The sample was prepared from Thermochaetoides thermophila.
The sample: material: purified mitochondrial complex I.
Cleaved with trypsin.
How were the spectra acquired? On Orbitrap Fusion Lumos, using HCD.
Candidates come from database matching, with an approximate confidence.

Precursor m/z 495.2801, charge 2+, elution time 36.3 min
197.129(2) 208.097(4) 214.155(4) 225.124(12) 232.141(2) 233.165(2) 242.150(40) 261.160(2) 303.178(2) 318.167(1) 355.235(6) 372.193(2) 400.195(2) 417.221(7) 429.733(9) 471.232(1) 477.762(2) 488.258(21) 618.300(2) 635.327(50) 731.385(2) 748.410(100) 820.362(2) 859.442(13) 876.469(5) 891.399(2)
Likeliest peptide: LQLFANAGR (0.99)
Chemical formula: C44H72N14O12
Matched intensity: 92%
Cleavages seen: 7 of 8
Order taken from the database: G8-R9
Peaks accounted for:
197.129(2)(n/a) 208.097(4)(n/a) 214.155(4)(a2) 225.124(12)(b2-17) 232.141(2)(y2) 233.165(2)(internal LF-28) 242.150(40)(b2) 261.160(2)(internal LF) 303.178(2)(y3) 318.167(1)(y6(2+)) 355.235(6)(b3) 372.193(2)(n/a) 400.195(2)(y4-17) 417.221(7)(y4) 429.733(9)(n/a) 471.232(1)(y5-17) 477.762(2)(n/a) 488.258(21)(y5) 618.300(2)(y6-17) 635.327(50)(y6) 731.385(2)(y7-17) 748.410(100)(y7) 820.362(2)(n/a) 859.442(13)(y8-17) 876.469(5)(y8) 891.399(2)(n/a)